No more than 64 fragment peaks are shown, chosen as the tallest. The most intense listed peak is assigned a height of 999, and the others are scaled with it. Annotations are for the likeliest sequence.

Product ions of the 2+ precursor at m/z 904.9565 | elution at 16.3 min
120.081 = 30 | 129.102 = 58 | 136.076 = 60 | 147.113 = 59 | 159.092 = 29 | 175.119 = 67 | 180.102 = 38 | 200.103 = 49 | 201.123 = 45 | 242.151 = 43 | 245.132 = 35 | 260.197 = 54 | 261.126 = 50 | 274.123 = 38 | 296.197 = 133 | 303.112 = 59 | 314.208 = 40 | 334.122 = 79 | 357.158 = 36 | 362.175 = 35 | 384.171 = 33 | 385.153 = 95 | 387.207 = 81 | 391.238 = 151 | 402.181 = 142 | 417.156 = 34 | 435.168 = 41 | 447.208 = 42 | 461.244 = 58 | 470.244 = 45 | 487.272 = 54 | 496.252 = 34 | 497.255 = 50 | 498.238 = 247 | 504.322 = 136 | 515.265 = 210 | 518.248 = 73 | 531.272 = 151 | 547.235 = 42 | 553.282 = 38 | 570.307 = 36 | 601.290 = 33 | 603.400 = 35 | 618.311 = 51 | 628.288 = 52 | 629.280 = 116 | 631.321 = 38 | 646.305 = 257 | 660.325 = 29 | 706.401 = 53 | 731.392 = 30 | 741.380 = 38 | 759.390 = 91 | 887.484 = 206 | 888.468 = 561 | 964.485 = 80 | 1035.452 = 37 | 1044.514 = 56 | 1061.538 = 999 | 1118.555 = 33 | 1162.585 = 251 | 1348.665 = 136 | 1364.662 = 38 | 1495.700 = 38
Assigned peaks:
175.119,y1
496.252,y4
964.485,y9
1061.538,y10
531.272,y10++
1162.585,y11
1348.665,y12
1495.700,y13
201.123,b2
314.208,b3
461.244,b4
1044.514,y10-NH3
296.197,b3-H2O
362.175,TIM[Oxidation] internal
417.156,M[Oxidation]WT-H2O internal
435.168,M[Oxidation]WT internal
447.208,IM[Oxidation]W internal
136.076,imm. Y
159.092,imm. W
Rank 1: VTIM[Oxidation]WTPPNSAVTGYR
Assignment confidence: confident
PTMs: oxidation on M4
Formula: C81H125N21O24S
Calculated mass: 1807.8927 Da
Bond coverage: 8 of 15
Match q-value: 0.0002
Precursor neutral mass: 1807.898 Da

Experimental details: Sample conditions: strain: H9c2. Peptides were produced with trypsin as the protease. Fragmentation used: HCD.